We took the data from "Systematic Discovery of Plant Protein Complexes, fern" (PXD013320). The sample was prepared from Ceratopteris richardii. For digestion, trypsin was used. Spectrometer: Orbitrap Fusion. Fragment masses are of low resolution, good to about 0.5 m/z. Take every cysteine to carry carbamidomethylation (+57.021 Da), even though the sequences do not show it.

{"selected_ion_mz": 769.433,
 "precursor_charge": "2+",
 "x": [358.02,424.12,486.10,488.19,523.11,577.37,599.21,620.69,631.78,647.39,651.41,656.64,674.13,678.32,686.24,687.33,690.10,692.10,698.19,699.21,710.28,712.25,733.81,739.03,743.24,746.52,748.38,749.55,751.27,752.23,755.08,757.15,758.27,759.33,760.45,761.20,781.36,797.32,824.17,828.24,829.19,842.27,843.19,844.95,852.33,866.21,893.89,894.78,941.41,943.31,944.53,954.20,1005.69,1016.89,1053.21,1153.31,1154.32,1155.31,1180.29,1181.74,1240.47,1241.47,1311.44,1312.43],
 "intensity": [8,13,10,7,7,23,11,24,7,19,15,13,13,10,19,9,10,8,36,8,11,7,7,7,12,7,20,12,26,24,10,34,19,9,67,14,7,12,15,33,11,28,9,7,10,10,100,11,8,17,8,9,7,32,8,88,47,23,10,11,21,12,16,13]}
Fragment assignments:
y3	358.02
y4	486.10
y11^2	577.37
y5	599.21
y12^2	620.69
y6	686.24
y6 iso1	687.33
b7-H2O	692.10
b7	710.28
y7-H2O	739.03
y7	757.15
y7 iso1	758.27
precursor-H2O^2	760.45
b8	781.36
y8	828.24
y8 iso1	829.19
b9	852.33
y9	941.41
y11	1153.31
y11 iso1	1154.32
b12	1180.29
y12	1240.47
y12 iso1	1241.47
y13	1311.44
y13 iso1	1312.43
Matches: {"ILASPDIAASLQNPK": 0.99}
Mods: none; Chemical formula: C68H116N18O22; Calculated mass: 1536.8512 Da; Matched intensity: 46%; Cleavages seen: 10 of 14; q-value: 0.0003; From protein: Protein TIC 40, chloroplastic (KP509_35G014600, A0A8T2QFD5); Location: 381-395; Taxon: Ceratopteris richardii; Residues whose order the peaks leave open: P5-D6, N13-K15